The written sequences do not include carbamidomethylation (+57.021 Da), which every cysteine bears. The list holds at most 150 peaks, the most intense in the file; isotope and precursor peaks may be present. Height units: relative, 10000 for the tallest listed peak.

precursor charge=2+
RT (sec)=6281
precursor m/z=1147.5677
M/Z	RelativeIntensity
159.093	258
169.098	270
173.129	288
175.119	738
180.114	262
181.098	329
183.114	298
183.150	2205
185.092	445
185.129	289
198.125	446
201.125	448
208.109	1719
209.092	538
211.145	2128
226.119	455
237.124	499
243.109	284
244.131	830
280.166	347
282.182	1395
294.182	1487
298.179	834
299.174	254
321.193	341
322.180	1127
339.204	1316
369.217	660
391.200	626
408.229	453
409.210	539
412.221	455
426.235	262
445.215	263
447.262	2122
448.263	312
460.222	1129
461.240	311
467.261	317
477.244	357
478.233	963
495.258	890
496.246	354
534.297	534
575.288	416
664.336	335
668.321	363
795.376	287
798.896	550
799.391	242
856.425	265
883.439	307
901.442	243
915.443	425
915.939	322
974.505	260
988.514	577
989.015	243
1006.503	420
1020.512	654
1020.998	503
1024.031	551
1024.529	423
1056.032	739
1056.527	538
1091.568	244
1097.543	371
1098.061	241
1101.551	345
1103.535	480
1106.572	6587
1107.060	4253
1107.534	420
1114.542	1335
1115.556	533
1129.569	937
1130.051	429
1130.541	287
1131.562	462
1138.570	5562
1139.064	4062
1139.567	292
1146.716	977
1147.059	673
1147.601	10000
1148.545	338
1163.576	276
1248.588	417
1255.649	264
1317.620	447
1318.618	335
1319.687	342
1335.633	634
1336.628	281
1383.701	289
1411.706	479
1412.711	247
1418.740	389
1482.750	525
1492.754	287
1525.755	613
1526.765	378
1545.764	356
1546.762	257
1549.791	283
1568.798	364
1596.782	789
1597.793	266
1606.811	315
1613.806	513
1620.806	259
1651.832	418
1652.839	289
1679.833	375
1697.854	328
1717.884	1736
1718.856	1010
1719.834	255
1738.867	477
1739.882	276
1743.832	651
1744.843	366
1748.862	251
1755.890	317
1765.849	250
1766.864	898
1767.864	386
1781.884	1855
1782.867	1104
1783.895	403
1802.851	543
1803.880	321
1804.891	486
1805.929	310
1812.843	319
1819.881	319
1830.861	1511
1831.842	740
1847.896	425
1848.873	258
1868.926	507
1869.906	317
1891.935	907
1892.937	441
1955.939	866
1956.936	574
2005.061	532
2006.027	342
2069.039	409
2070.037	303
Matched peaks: 237.12 -> y2; 447.26 -> y4; 534.30 -> y5; 1163.58 -> y11; 1319.69 -> y12; 1482.75 -> y13; 1781.88 -> y16; 1868.93 -> y17; 1955.94 -> y18; 2069.04 -> y19; 226.12 -> b2; 339.20 -> b3; 426.24 -> b4; 1131.56 -> b10; 1613.81 -> b15; 1847.90 -> b17; 1418.74 -> y13-CH4SO; 1549.79 -> y14-CH4SO; 1717.88 -> y16-CH4SO; 1891.94 -> y18-CH4SO; 208.11 -> b2-H2O; 209.09 -> b2-NH3; 321.19 -> b3-H2O; 322.18 -> b3-NH3; 408.23 -> b4-H2O; 409.21 -> b4-NH3; 495.26 -> b5-H2O; 496.25 -> b5-NH3; 664.34 -> b7-NH3; 795.38 -> b8-NH3; 1114.54 -> b10-NH3; 1411.71 -> b13-NH3; 1525.76 -> b14-NH3; 1596.78 -> b15-NH3; 798.90 -> b15-NH3++; 1743.83 -> b16-NH3; 1783.90 -> b17-CH4SO; 1830.86 -> b17-NH3; 915.44 -> b17-H2O++; 1020.51 -> b19-H2O++; 1021.00 -> b19-NH3++; 1056.03 -> b20-H2O++; 198.13 -> a2; 1819.88 -> a17; 1138.57 -> parent-H2O++; 280.17 -> internal-PIS-H2O; 282.18 -> internal-PLA; 298.18 -> internal-PIS; 299.17 -> internal-LNA; 369.22 -> internal-SPLA; 412.22 -> internal-PSLN; 445.22 -> internal-M(ox)SPL; 448.26 -> y4 isotope; 799.39 -> b15-NH3++ isotope; 915.94 -> b17-H2O++ isotope; 1056.53 -> b20-H2O++ isotope; 1139.06 -> parent-H2O++ isotope; 1139.57 -> parent-H2O++ 2nd isotope; 1412.71 -> b13-NH3 isotope; 1526.77 -> b14-NH3 isotope; 1597.79 -> b15-NH3 isotope; 1744.84 -> b16-NH3 isotope; 1892.94 -> y18-CH4SO isotope; 1956.94 -> y18 isotope; 2070.04 -> y19 isotope
Proposed peptide: QPISSPAMYRPSLNAM(ox)SPLAF (confident)
Calculated mass: 2293.1235 Da; Share of listed intensity explained: 45%; Termini: one end was not made by the enzyme; Residues whose order the peaks leave open: Q1-P2, P6-M8, P11-A15, P18-L19, A20-F21

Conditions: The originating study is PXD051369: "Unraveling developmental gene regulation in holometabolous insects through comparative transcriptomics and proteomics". Derived from Bombyx mori. Recorded for this sample: material: whole animal; time: pupa, day 3 post-pupation; stage: pupa. Cleaved with trypsin. The peptide ions were fragmented by HCD; the mass spectrometer was Orbitrap Exploris 480.